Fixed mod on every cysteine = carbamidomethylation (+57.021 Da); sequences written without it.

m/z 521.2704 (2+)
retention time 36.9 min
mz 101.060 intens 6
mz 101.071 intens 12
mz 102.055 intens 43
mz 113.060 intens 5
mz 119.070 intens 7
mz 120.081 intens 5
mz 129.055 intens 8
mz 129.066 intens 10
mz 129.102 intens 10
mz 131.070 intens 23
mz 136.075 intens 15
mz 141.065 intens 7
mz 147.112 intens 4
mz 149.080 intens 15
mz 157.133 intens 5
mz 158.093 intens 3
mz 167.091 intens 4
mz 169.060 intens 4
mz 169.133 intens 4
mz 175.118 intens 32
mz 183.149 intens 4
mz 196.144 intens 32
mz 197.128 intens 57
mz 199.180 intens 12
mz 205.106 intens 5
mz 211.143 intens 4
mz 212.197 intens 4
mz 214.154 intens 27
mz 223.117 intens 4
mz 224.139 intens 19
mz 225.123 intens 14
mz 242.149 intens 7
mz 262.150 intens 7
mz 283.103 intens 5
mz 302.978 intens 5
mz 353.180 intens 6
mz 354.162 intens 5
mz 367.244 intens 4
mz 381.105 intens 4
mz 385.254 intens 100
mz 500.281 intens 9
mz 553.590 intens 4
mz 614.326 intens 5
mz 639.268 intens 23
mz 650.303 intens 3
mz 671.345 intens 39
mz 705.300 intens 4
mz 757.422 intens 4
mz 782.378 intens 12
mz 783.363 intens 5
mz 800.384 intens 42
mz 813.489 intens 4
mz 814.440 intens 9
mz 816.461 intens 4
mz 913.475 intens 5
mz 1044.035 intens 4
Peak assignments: y3 385.25; imm. E 102.06; y7 800.38; y6 671.35; y1 175.12; a2 214.15; b6-H2O 639.27; b2-H2O 224.14; b2-NH3 225.12; y7-H2O 782.38; a1 101.07; y4 500.28; b2 242.15; b3-H2O 353.18; y8 913.48; y5 614.33; b3-NH3 354.16; y7-NH3 783.36; internal PL-CO 183.15; y3-H2O 367.24; internal PL 211.14; y1-NH3 158.09
Sequences that fit:
- QLEGNDPLR [99%]
Chemical formula: C43H72N14O16 | Error: +1.1 ppm | Intensity explained: 58% | Backbone bonds with an ion: 7 of 8 | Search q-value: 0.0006 | Source protein: Stabilin-2 (STAB2, Q8WWQ8) | Residues: 2541-2549 | Neutral mass: 1040.526 Da

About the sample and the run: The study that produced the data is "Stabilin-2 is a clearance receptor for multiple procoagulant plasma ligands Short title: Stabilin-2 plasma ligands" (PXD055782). The specimen is from Homo sapiens. The study looks for plasma proteins cleared by the receptor stabilin-2, whose damaging variants are linked to venous thrombosis. Cells stably expressing stabilin-2 fused to TurboID were incubated with human plasma and biotin. Biotinylated proteins from endocytic vesicles were purified on streptavidin and identified by mass spectrometry to find stabilin-2 specific ligands. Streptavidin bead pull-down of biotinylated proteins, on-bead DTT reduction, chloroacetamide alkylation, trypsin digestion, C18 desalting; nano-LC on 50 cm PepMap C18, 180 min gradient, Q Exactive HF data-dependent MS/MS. Conditions of this sample: material: cultured cells incubated with human plasma; treatment: human plasma and biotin (TurboID proximity labeling); extract: streptavidin pull-down of biotinylated proteins. Proteins were proteolysed with trypsin. Fragmentation mode: HCD.